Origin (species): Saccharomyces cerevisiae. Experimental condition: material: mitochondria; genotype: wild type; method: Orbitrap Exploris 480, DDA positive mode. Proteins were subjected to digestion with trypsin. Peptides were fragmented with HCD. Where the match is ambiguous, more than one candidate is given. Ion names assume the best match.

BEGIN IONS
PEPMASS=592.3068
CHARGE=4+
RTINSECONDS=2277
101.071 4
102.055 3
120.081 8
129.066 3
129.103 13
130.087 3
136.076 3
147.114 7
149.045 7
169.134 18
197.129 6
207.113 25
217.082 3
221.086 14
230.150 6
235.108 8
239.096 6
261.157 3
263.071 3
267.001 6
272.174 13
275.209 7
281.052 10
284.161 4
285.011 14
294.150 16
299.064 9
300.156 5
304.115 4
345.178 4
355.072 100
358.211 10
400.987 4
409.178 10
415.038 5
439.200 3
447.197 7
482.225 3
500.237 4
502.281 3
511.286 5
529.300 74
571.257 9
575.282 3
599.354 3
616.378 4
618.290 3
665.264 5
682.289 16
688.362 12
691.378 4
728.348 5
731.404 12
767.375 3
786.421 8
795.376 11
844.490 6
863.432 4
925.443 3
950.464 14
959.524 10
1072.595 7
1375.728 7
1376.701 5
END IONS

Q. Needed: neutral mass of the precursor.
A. A neutral mass of 2365.198 Da follows from (m/z − 1.00728) × 4.

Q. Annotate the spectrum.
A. imm. Q (101.071), imm. E (102.055), y1-H2O (129.103), y1-NH3 (130.087), imm. Y (136.076), y1 (147.114), y2 (275.209), internal-PVS (284.161), internal-SSE (304.115), y9^3+ (358.211), b3 (439.200), internal-PVSSE (500.237), y5-NH3 (599.354), y5 (616.378), b5-CH4SO (618.290), b5-NH3 (665.264), b5 (682.289), y12^2+ (688.362), y6 (731.404), a6 (767.375), y14^2+ (786.421), b6 (795.376), y7 (844.490), y8 (959.524), y9 (1072.595), y12 (1375.728)

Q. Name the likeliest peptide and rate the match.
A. KYM[Oxidation]DQLPVSSELDIDQNVKK [99%]